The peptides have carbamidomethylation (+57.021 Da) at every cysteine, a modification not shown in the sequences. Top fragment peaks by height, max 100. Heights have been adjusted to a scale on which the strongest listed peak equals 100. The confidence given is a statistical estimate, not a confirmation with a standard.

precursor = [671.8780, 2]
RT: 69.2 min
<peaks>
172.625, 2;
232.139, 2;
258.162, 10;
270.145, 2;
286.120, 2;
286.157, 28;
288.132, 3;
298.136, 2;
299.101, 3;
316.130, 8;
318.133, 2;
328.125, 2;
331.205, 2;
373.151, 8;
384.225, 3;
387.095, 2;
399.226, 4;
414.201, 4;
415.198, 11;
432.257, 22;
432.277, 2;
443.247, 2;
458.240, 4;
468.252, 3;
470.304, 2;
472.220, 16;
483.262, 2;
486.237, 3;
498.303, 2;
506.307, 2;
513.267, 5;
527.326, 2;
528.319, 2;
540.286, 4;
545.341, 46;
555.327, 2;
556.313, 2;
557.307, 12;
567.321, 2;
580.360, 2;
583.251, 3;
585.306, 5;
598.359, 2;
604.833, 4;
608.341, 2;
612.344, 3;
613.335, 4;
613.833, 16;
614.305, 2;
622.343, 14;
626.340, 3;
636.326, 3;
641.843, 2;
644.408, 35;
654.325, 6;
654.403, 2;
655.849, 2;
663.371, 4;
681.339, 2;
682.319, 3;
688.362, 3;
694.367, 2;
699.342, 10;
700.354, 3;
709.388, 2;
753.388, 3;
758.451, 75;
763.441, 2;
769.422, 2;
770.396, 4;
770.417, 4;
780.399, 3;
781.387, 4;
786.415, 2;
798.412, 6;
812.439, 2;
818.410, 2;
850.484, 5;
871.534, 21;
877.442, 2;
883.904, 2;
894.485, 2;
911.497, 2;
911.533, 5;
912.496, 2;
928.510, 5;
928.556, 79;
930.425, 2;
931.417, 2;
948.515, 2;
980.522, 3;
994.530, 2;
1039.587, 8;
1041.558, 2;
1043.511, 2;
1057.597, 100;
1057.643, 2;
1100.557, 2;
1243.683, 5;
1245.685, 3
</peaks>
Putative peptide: VWEGLNVITVGR
Reliability: 99%
Mods: none | Precursor error: +0.7 ppm | Bonds covered: 10 of 11 | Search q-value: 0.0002 | Observed mass: 1341.741 Da | Residues whose order the peaks leave open: G11-R12
Peak assignments:
232.139 y2
331.205 y3
432.257 y4
545.341 y5
644.408 y6
758.451 y7
871.534 y8
928.556 y9
1057.597 y10
1243.683 y11
622.343 y11^2
286.157 b2
415.198 b3
472.220 b4
585.306 b5
699.342 b6
798.412 b7
911.497 b8
527.326 y5-H2O
528.319 y5-NH3
911.533 y9-NH3
1039.587 y10-H2O
613.335 y11-H2O^2
613.833 y11-NH3^2
681.339 b6-H2O
682.319 b6-NH3
780.399 b7-H2O
781.387 b7-NH3
994.530 b9-H2O
258.162 a2
557.307 a5
770.417 a7
663.371 prec-NH3^2
288.132 WE-CO internal
316.130 WE internal
373.151 WEG internal
384.225 GLNV internal
414.201 EGLN internal
486.237 WEGL internal
912.496 b8 13C

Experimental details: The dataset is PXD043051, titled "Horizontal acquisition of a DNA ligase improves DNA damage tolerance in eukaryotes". The sample was prepared from Adineta vaga. The sample: material: whole animal soluble protein extract. Digestion: trypsin. Acquisition instrument: timsTOF Pro.